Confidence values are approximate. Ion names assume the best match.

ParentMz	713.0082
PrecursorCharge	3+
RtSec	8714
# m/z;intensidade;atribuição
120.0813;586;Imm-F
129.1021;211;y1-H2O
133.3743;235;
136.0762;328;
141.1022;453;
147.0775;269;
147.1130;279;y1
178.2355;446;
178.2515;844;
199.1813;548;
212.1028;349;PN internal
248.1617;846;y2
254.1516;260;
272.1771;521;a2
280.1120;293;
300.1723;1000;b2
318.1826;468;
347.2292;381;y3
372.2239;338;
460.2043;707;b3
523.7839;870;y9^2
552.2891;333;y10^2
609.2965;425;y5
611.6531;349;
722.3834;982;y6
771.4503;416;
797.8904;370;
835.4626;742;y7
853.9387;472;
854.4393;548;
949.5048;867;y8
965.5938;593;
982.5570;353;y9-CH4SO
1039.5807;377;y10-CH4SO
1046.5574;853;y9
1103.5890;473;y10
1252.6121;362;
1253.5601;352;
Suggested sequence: IWC(cam)FGPDGTGPNLLM(ox)DVTK 0.99
Mods: carbamidomethylation on C3 and oxidation on M15; Chemical formula: C95H145N23O29S2; Mass error: +0.4 ppm; Backbone bonds with an ion: 11 of 18; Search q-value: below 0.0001; Order not fixed by the main ion series: I1-W2, F4-T9, M15-D16

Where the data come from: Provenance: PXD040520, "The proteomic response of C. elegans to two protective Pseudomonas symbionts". Taxon: Caenorhabditis elegans. About 1,500 worms per replicate were lysed with SDS/guanidinium buffer, sonicated with glass beads, reduced, alkylated and digested by SP3. Label-free DDA HCD nanoLC-MS/MS used a 2 h gradient on a 50 cm C18 column with an Orbitrap Fusion Lumos. The peptides come from proteins digested with trypsin. Spectra were acquired by HCD fragmentation; the instrument was Orbitrap Fusion Lumos.